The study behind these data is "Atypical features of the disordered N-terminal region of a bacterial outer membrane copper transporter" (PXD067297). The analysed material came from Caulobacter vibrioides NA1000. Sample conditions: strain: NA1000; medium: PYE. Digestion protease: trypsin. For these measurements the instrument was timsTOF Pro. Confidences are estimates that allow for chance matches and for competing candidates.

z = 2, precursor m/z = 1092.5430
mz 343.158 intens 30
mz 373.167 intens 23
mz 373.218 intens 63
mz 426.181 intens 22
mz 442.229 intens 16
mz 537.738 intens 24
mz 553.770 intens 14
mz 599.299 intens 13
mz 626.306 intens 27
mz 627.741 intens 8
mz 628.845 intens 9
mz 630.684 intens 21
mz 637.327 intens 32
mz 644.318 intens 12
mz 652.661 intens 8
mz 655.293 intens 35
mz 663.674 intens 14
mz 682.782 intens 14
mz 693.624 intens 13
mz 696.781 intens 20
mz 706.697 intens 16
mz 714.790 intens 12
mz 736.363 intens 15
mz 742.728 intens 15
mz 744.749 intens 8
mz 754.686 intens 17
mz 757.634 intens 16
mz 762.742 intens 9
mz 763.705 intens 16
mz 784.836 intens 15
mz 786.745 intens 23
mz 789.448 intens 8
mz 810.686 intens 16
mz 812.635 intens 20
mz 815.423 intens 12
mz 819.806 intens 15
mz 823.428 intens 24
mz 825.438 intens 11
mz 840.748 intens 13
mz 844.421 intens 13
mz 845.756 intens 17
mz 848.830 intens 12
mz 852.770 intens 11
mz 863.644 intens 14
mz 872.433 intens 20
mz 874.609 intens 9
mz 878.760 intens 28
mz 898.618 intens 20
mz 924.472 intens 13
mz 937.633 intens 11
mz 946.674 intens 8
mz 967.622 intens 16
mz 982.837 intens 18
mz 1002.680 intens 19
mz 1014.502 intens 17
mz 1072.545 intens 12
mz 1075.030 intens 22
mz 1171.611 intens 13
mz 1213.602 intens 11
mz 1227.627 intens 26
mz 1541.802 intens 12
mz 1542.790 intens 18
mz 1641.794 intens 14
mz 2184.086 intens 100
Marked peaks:
y3: 373.218
b5: 442.229
b7-H2O: 626.306
y5: 637.327
b7: 644.318
y7: 823.428
y8: 924.472
y19²⁺: 1014.502
y11: 1227.627
y15: 1641.794
precursor: 2184.086
Leading candidate: GVDVATTQANGVFTSVTYTPR, probability 90%
Precursor mass error: -6.6 ppm; Share of listed intensity explained: 29%; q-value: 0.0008; From protein: TonB-dependent receptor (CCNA_00028, A0A0H3C5S7); Position in protein: 495-515; Organism: Caulobacter vibrioides